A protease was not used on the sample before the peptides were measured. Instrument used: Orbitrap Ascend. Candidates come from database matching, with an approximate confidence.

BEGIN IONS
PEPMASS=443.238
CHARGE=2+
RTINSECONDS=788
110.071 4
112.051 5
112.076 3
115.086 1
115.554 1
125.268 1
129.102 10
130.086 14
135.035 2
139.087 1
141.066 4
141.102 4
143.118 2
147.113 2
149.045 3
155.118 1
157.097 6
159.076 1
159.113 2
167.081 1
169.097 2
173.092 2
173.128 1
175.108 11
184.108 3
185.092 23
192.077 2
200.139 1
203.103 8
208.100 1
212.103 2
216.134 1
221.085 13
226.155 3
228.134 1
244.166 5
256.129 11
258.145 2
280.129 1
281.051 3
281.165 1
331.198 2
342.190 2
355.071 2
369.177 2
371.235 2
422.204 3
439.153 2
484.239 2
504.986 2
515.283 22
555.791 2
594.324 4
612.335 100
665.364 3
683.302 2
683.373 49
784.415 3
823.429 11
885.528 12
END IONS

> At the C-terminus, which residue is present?
Lysine, symbol K.

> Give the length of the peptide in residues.
A total of 9 residues.

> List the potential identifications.
TTAPPSSPK [99%]

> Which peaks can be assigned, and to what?
129.102 [y1-H2O], 130.086 [y1-NH3], 141.102 [internal AP-CO], 147.113 [y1], 169.097 [internal AP], 173.092 [internal TA], 175.108 [a2], 185.092 [b2-H2O], 203.103 [b2], 226.155 [y2-H2O], 244.166 [y2], 256.129 [b3-H2O], 258.145 [y5^2+], 331.198 [y3], 342.190 [y7^2+], 369.177 [internal PPSS], 515.283 [y5], 594.324 [y6-H2O], 612.335 [y6], 665.364 [y7-H2O], 683.373 [y7], 784.415 [y8]